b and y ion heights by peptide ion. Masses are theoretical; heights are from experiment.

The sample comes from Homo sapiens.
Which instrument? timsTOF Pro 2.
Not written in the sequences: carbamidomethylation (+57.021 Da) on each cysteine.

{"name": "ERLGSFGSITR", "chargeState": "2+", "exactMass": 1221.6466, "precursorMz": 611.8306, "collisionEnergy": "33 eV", "mzs": [476.283,533.304,680.373,690.357,767.405,824.426,834.410,937.510,947.495,1048.542], "intensities": [100.0,58.4,33.8,80.0,33.8,63.1,76.9,33.8,40.0,35.4], "ion": ["y4","y5","y6","b6","y7","y8","b8","y9","b9","b10"]}

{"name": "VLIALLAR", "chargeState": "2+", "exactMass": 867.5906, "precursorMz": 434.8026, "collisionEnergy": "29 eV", "mzs": [213.160,246.156,326.244,359.240,397.281,472.324,543.361,656.445,769.529], "intensities": [12.8,9.6,13.9,22.4,7.8,55.9,79.7,100.0,31.7], "ion": ["b2","y2","b3","y3","b4","y4","y5","y6","y7"]}

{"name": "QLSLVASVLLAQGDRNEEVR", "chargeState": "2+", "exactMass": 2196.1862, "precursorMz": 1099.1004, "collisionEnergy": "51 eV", "mzs": [274.187,532.273,802.417,1024.640,1102.524], "intensities": [34.4,71.9,31.2,68.8,100.0], "ion": ["y2","y4","y6","b10","y9"]}

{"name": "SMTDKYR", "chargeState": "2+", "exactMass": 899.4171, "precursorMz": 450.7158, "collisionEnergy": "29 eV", "mzs": [320.127,338.182,435.154,466.277,581.304,682.352], "intensities": [50.3,60.4,30.9,77.0,100.0,59.0], "ion": ["b3","y2","b4","y3","y4","y5"]}

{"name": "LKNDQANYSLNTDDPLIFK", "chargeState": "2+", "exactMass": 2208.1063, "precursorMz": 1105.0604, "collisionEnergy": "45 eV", "mzs": [294.181,407.265,617.402,670.352,732.429,947.458,1034.490,1062.547,1262.663,1477.692,1592.719], "intensities": [48.0,28.6,63.6,100.0,14.3,27.3,15.6,13.0,31.2,32.5,35.1], "ion": ["y2","y3","y5","b6","y6","b8","b9","y9","y11","b13","b14"]}

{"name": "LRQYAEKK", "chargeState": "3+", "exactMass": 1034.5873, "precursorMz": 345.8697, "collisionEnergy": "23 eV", "mzs": [270.192,398.251,475.287,561.314,761.394], "intensities": [84.1,90.5,61.9,100.0,90.5], "ion": ["b2","b3","y4","b4","b6"]}

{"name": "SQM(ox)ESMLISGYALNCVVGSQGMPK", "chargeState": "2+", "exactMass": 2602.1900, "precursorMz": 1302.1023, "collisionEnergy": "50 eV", "mzs": [244.166,363.133,704.340,823.332,936.417,1243.533,1314.570,1427.655,1580.756,1667.788], "intensities": [11.2,44.9,100.0,56.2,88.8,25.9,12.4,41.6,31.5,28.1], "ion": ["y2","b3","y7","b7","b8","b11","b12","b13","y15","y16"]}

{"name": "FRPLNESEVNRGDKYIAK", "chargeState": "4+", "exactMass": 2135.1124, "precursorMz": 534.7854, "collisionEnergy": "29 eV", "mzs": [147.113,218.150,257.660,304.177,331.234,379.203,401.230,422.719,487.241,494.297,514.314,532.796,582.330,622.392,628.357,646.852,671.847,690.367,700.357,754.889,757.399,757.871,794.441,844.431,950.542,973.474], "intensities": [32.3,8.6,39.1,64.2,26.2,14.3,15.8,16.8,3.9,7.5,73.5,74.6,74.9,21.5,100.0,28.0,26.2,16.8,22.6,28.0,22.9,15.4,20.1,17.9,15.8,3.6], "ion": ["y1","y2","b4++","b2","y3","b6++","b3","b7++","b8++","y4","b4","y9++","y10++","y5","b5","y11++","b11++","y12++","b12++","y13++","b6","b13++","y7","b7","y8","b8"]}